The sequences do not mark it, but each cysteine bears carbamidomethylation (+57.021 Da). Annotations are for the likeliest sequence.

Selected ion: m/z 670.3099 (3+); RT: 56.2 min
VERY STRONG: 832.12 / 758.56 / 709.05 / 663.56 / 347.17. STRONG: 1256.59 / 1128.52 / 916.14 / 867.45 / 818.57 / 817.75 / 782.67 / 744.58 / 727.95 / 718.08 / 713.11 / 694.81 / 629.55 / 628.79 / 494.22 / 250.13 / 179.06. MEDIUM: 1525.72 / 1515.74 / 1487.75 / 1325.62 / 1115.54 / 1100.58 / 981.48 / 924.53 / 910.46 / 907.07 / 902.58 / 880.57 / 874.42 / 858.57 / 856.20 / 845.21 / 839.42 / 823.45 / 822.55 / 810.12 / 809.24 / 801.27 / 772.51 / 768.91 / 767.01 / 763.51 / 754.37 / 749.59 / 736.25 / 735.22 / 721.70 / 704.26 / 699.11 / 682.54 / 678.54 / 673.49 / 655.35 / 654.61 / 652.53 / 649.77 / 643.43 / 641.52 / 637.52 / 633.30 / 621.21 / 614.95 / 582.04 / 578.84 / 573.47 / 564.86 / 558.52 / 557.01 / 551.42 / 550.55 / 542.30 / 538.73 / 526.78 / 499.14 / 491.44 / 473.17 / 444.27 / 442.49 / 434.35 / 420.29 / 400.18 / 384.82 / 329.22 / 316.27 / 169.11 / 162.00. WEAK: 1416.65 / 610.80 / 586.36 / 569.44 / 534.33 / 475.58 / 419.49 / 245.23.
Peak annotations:
179.06	y1 +C
250.13	y2 +A
347.17	y3 +P
494.22	y4 +F
542.30	b4
384.82	b6^2 +EP
867.45	b7 +V
434.35	b7^2
924.53	b8 +G
981.48	b9 +G
491.44	b9^2
1128.52	b10 +F
564.86	b10^2
1256.59	b11 +Q
628.79	b11^2
1416.65	b12 +C
709.05	b12^2
1515.74	b13 +V
758.56	b13^2
832.12	b14^2 +F
880.57	b15^2 +P
916.14	b16^2 +A
329.22	y3-H2O
749.59	b13-H2O^2
839.42	a7
Proposed sequence: HRFTEPVGGFQCVFPAC
ID confidence: near certain, 99%
PTMs: only the fixed ones; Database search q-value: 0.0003; Protein's organism: Pogona vitticeps; Precursor neutral mass: 2007.908 Da; Order taken from the database: H1-T4, E5-P6

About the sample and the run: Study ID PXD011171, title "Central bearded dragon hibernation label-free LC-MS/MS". This sample is of Pogona vitticeps origin. Digestion enzyme: trypsin. Acquired on Orbitrap Fusion Lumos. Expect fragment mass errors of up to 0.5 m/z.